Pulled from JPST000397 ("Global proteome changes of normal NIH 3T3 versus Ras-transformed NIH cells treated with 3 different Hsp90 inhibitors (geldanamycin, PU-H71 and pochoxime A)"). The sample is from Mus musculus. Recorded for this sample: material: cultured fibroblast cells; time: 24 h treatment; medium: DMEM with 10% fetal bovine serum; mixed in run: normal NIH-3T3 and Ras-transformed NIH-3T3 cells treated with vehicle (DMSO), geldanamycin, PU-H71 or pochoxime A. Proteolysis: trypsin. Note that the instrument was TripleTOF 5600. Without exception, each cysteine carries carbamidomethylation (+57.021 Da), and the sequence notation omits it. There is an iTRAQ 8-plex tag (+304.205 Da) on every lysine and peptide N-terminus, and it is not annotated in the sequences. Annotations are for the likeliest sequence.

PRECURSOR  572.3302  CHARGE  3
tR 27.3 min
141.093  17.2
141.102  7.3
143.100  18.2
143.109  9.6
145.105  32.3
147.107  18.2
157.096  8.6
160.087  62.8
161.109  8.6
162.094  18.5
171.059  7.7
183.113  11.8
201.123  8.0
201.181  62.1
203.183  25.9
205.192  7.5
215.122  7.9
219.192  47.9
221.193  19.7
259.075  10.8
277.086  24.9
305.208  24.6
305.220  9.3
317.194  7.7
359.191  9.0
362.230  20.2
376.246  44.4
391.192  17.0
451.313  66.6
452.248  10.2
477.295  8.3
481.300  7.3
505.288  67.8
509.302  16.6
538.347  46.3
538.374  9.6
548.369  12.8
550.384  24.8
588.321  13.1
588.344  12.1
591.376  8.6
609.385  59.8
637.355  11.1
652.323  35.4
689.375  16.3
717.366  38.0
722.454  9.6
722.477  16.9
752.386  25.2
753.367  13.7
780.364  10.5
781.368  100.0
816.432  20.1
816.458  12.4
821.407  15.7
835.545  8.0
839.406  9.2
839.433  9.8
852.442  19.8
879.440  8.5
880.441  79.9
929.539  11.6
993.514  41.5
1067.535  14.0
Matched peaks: {"y1 +K": 451.313, "y2 +S": 538.347, "y3 +A": 609.385, "y4 +L": 722.477, "y5 +L": 835.545, "b1 +A": 376.246, "b2 +E": 505.288, "b3 +M(ox)": 652.323, "b4 +E": 781.368, "b5 +V": 880.441, "b6 +L": 993.514, "y3-H2O": 591.376, "b3-CH4SO": 588.321, "b4-CH4SO": 717.366, "b5-CH4SO": 816.432, "a2": 477.295, "a4": 753.367, "a5": 852.442, "intact tag": 305.208}
Shortlist:
  AEM(ox)EVLLASK | confident
Calculated monoisotopic mass: 1713.9796 Da | Precursor error: -6.3 ppm | Bond coverage: 9 of 9 | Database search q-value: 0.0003 | From protein: Plectin (Plec, Q9QXS1) | Organism: Mus musculus | Precursor neutral mass: 1713.969 Da | Residues the ladder does not order: none